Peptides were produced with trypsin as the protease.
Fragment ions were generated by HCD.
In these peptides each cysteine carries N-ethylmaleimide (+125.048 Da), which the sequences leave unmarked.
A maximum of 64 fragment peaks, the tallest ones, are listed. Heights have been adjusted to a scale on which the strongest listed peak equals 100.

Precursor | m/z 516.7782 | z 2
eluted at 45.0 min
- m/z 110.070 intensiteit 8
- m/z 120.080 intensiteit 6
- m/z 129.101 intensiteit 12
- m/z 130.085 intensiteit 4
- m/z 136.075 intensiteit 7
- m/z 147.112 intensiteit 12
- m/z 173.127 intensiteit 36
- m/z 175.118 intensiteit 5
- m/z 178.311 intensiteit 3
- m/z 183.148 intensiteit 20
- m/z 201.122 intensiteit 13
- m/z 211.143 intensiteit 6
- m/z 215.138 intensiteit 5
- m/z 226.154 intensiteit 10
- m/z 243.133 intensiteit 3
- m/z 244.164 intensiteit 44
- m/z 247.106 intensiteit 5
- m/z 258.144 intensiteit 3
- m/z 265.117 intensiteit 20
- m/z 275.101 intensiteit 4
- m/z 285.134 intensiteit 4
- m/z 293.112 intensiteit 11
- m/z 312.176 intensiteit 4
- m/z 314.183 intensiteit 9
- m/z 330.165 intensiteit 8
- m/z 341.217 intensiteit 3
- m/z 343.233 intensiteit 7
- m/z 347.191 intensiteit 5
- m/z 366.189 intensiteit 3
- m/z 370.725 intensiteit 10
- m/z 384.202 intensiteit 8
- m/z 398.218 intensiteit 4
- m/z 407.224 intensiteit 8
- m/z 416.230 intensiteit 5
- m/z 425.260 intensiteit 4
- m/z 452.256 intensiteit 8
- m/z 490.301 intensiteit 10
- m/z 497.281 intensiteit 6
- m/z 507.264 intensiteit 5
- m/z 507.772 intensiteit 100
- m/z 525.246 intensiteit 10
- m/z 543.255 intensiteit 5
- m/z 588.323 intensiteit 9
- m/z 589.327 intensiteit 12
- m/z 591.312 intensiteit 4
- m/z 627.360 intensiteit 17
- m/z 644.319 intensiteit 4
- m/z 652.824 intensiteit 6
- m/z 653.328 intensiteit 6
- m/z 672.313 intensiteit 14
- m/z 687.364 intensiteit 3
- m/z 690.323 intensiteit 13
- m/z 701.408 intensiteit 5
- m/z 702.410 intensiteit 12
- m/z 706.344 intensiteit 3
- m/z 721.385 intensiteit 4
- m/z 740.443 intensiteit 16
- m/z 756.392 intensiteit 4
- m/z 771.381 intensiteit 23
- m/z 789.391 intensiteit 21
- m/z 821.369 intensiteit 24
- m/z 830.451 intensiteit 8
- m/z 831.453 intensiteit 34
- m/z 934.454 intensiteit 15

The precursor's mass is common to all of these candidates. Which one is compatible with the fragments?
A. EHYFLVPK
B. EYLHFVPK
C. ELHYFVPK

Candidate B: EYLHFVPK. b and y ions matched in the spectrum: 6 for A, 13 for B and 9 for C.

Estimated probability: 0.99
Ions assigned:
m/z 507.772: precursor-H2O++
m/z 244.164: y2
m/z 771.381: b6-H2O
m/z 789.391: b6
m/z 265.117: a2
m/z 627.360: y5
m/z 740.443: y6
m/z 672.313: b5-H2O
m/z 690.323: b5
m/z 147.112: y1
m/z 129.101: y1-H2O
m/z 293.112: b2
m/z 525.246: b4-H2O
m/z 490.301: y4
m/z 370.725: y6++
m/z 226.154: y2-H2O
m/z 314.183: y5++
m/z 384.202: int HFV
m/z 452.256: y7++
m/z 110.070: immonium H
m/z 136.075: immonium Y
m/z 343.233: y3
m/z 120.080: immonium F
m/z 543.255: b4
m/z 130.085: y1-NH3
m/z 398.218: int LHF
m/z 285.134: int HF
m/z 275.101: b2-H2O
Likely co-fragmented peptide: SIEIYLHR [z=2] - y1 175.118, b2 201.122, y2 312.176, b3 330.165, y3 425.260, y4 588.323, y5 701.408, y6 830.451